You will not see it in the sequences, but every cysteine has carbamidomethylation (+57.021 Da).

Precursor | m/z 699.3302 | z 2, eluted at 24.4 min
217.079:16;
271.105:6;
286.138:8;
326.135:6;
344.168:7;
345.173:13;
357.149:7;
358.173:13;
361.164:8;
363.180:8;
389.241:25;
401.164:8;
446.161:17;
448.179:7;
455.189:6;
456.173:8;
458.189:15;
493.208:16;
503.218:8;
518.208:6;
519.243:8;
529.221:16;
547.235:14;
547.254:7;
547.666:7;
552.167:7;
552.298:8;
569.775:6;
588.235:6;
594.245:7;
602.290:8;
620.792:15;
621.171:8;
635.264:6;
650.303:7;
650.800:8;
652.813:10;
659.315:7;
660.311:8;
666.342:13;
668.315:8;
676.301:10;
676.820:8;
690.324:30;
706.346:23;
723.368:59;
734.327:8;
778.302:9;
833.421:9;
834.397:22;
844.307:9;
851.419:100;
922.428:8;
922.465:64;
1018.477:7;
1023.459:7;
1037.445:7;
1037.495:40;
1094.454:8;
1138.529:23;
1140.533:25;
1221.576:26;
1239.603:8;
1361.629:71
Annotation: 389.241 (y3 +EIK) | 552.298 (y4 +Y) | 666.342 (y5 +N) | 723.368 (y6 +G) | 851.419 (y7 +Q) | 922.465 (y8 +A) | 1037.495 (y9 +D) | 519.243 (y9++) | 1138.529 (y10 +T) | 569.775 (y10++) | 1239.603 (y11 +T) | 547.235 (b6) | 706.346 (y6-NH3) | 833.421 (y7-H2O) | 834.397 (y7-NH3) | 1221.576 (y11-H2O) | 458.189 (b5-H2O) | 529.221 (b6-H2O) | 690.324 (prec-H2O++)
Proposed peptides:
1) GTTTDAQGNYEIK [99%]
Modified residues: none
Error: -0.9 ppm
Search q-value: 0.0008
Protein: Iron complex outermembrane recepter protein (SAMN05444388_11291, A0A1M5TY00)
Position in protein: 54-66
Taxon: Flavobacterium johnsoniae
Precursor neutral mass: 1396.646 Da
Peptide ends: one end was not made by the enzyme
Residues whose order the peaks leave open: G1-T2, E11-K13

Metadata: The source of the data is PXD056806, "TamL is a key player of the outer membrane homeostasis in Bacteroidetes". Taxonomy: Flavobacterium johnsoniae. The protein sample was treated with trypsin for digestion. Instrument: timsTOF Pro.